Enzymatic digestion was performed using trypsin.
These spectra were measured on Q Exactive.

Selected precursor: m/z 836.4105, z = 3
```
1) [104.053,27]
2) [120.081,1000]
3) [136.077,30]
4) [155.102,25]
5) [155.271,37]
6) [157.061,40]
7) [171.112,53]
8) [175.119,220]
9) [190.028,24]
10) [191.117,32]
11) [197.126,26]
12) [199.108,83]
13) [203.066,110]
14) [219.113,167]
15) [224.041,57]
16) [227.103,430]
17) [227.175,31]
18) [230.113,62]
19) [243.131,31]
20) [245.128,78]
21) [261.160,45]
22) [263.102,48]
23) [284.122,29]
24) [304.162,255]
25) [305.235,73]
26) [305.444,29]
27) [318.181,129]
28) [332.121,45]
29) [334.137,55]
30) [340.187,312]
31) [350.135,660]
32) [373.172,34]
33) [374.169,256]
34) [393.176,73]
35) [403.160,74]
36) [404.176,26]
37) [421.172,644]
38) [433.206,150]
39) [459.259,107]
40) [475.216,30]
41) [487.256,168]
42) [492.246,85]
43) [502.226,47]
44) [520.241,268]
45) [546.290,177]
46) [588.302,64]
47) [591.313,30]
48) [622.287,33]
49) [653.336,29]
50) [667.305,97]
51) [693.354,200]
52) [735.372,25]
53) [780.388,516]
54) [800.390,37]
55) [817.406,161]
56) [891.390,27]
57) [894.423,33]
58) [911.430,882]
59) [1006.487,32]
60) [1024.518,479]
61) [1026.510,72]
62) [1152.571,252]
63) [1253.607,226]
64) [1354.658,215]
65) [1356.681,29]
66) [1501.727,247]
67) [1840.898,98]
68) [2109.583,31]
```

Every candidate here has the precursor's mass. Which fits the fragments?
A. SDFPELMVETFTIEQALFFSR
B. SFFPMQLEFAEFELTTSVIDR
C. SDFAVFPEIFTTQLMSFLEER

Choice C (SDFAVFPEIFTTQLMSFLEER). How many b and y ions does each candidate match? 3 for A, 1 for B and 19 for C.

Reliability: secure
Peak annotations: 104.053 is imm. M | 120.081 is imm. F | 171.112 is internal-AV | 175.119 is y1 | 191.117 is internal-FA-CO | 199.108 is internal-PE-CO | 203.066 is b2 | 219.113 is internal-FA | 227.103 is internal-PE | 230.113 is internal-TQ | 245.128 is internal-FP | 261.160 is internal-IF | 263.102 is internal-DF | 304.162 is y2 | 318.181 is internal-FAV | 332.121 is b3-H2O | 334.137 is internal-DFA | 340.187 is internal-PEI | 350.135 is b3 | 374.169 is internal-FPE | 393.176 is a4 | 403.160 is b4-H2O | 421.172 is b4 | 433.206 is y3 | 487.256 is internal-FPEI | 492.246 is a5 | 502.226 is b5-H2O | 520.241 is b5 | 546.290 is y4 | 588.302 is internal-PEIFT | 667.305 is b6 | 693.354 is y5 | 780.388 is y6 | 911.430 is y7 | 1006.487 is b9 | 1024.518 is y8 | 1152.571 is y9 | 1253.607 is y10 | 1354.658 is y11 | 1501.727 is y12 | 1840.898 is y15